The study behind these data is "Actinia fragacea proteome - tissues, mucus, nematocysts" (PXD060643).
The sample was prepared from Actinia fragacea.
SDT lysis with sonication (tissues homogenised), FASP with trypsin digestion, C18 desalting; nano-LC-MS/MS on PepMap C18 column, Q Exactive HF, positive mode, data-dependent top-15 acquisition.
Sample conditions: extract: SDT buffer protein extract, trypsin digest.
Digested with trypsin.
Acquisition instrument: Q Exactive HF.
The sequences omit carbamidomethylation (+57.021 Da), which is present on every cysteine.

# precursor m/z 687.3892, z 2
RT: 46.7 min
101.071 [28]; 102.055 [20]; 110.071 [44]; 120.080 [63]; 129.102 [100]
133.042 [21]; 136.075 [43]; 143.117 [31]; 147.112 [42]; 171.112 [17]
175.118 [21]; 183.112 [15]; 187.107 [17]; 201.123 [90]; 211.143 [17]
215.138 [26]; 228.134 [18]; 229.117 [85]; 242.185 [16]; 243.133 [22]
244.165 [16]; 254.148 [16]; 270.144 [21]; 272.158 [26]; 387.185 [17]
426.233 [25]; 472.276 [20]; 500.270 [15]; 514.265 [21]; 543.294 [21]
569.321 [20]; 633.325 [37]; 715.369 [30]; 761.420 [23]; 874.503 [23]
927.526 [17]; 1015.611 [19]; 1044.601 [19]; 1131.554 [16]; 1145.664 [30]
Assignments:
102.055 y1-H2O
201.123 a2
229.117 b2
254.148 int. TGI-H2O
272.158 int. TGI
387.185 b4
472.276 a5
500.270 b5
514.265 int. PGM[Oxidation]LV
569.321 b11-H2O^2
633.325 y6
761.420 y7
874.503 y8
1044.601 y10
1145.664 y11
Top candidate: VETGILKPGM[Oxidation]LVT (confidence 55%); VETGILKP[Oxidation]GMLVT (confidence 40%)
Too few site-determining ions to place the modification firmly.
Source protein: Elongation factor 1-alpha (LOC116294151, A0A6P8HMH9)